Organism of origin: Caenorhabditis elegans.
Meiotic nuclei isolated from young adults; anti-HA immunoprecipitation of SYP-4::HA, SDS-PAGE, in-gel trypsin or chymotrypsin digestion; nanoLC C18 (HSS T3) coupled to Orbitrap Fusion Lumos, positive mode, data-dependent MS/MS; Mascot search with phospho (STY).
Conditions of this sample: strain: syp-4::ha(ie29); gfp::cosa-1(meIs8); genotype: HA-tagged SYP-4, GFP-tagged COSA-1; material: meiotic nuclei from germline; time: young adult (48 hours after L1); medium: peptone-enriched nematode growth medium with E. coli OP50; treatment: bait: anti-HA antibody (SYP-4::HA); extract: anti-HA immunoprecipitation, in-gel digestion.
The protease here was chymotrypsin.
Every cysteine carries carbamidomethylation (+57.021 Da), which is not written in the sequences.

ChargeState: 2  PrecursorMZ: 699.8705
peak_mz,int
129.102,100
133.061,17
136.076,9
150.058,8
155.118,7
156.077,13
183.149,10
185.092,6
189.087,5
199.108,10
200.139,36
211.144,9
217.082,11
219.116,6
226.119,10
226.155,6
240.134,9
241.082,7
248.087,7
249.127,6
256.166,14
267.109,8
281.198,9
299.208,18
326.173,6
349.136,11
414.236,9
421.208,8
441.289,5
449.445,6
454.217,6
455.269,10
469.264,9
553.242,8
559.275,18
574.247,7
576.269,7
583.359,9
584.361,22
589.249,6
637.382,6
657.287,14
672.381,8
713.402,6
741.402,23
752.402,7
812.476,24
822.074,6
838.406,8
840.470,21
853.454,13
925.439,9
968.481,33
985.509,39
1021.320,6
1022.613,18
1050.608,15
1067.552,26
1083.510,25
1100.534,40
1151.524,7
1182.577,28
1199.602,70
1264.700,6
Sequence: AKVDGNRVPITDN
Match confidence: very strong, 99%
Next best: nothing close
Modified residues: none | Elemental formula: C58H99N19O21 | Backbone bonds with an ion: 9 of 12 | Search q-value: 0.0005 | Organism: Caenorhabditis elegans | Measured neutral mass: 1397.726 Da | Specificity: one end was not made by the enzyme
Annotation: 133.061 y1; 183.149 int(PI-CO); 189.087 int(TD-CO); 200.139 b2; 211.144 int(PI); 217.082 int(TD); 248.087 y2; 281.198 b3-H2O; 299.208 b3; 349.136 y3; 414.236 b4; 469.264 b9²⁺; 559.275 y5; 713.402 a7; 741.402 b7; 812.476 a8; 840.470 b8; 968.481 y9-NH3; 985.509 y9; 1022.613 a10; 1050.608 b10; 1083.510 y10-NH3; 1100.534 y10; 1182.577 y11-NH3; 1199.602 y11